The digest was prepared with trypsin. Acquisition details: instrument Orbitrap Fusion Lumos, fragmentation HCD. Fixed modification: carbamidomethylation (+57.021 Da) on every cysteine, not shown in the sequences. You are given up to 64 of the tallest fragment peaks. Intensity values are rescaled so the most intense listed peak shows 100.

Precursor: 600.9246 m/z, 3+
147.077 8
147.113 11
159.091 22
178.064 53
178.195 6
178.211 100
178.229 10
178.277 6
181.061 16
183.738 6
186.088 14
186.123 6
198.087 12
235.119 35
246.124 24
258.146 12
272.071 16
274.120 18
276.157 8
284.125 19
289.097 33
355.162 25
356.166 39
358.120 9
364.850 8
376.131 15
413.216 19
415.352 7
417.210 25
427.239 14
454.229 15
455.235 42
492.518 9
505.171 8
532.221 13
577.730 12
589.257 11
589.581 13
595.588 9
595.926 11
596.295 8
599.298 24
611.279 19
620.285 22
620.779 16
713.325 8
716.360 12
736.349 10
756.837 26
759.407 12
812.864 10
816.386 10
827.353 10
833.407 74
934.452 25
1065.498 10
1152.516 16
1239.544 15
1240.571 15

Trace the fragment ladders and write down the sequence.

The 3+ precursor ion, m/z 600.9246, has neutral mass 1799.752 Da.

y ladder (C-terminus first), start = water + proton (19.018):
y1 147.113: +128.095 = K
y2 276.157: +129.044 = E
y3 413.216: +137.059 = H
y4 599.298: +186.082 = W
y5 736.349: +137.051 = H
y6 833.407: +97.058 = P
y7 934.452: +101.045 = T
y8 1065.498: +131.046 = M
y9 1152.516: +87.018 = S
y10 1239.544: +87.028 = S
End of the y ladder to MH+: 561.22 = an unresolved gap

b ladder, read from the N-terminal end, beginning with a proton (1.007):
b2 289.097: +288.090 = a gap that could be C(+57.02) + Q
b3 376.131: +87.034 = S

The complement of y 1239.544 lies 186.09 from b 376.131: W

Result: [288.090 Da]SWSSMTPHWHEK, incomplete where a mass is shown.

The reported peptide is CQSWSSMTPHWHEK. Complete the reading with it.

- C[Carbamidomethyl]Q: calculated 288.089, observed 288.090
Peptide mass: 1799.751 Da (calculated).

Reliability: very high
Assignments: 147.113 -> y1, 159.091 -> imm. W, 258.146 -> y2-H2O, 272.071 -> b2-NH3, 276.157 -> y2, 289.097 -> b2, 358.120 -> b3-H2O, 376.131 -> b3, 413.216 -> y3, 417.210 -> y6++, 599.298 -> y4, 611.279 -> y10-H2O++, 620.285 -> y10++, 713.325 -> y11++, 736.349 -> y5, 756.837 -> y12++, 816.386 -> y6-NH3, 833.407 -> y6, 934.452 -> y7, 1065.498 -> y8, 1152.516 -> y9, 1239.544 -> y10